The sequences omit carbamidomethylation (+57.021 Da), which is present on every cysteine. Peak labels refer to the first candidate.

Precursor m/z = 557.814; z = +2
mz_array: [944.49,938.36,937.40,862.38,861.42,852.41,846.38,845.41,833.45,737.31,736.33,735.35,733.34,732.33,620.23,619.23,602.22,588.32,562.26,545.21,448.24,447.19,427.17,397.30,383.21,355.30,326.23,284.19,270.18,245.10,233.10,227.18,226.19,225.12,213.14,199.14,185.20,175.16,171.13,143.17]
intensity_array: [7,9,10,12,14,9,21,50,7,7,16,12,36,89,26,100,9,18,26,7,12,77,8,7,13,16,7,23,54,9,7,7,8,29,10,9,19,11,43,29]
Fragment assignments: 175.16: y1, 447.19: y5, 562.26: y6, 619.23: y7, 732.33: y8, 845.41: y9, 944.49: y10, 171.13: b2, 270.18: b3, 383.21: b4, 245.10: y2-NH3, 545.21: y6-NH3, 602.22: y7-NH3, 143.17: a2, 355.30: a4, 448.24: y5 isotope, 620.23: y7 isotope, 733.34: y8 isotope, 846.38: y9 isotope
Suggested sequence: VAVILGN(deam)GGASR
Match confidence: 90%
Chemical formula: C47H83N15O16 | Intensity explained: 72% | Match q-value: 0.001 | Source protein: Shikimate dehydrogenase (NADP(+)) (aroE, Q113A7) | Location: 138-149 | Observed mass: 1113.613 Da

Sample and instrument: The material is from Trichodesmium erythraeum IMS101. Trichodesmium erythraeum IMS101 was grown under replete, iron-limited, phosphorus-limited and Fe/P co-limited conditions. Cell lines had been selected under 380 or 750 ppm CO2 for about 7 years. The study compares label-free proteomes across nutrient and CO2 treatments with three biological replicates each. Conditions of this sample: strain: IMS101. The proteins underwent trypsin digestion. The mass spectrometer was Orbitrap Fusion. Fragments were measured at unit resolution, so match them within 0.5 m/z.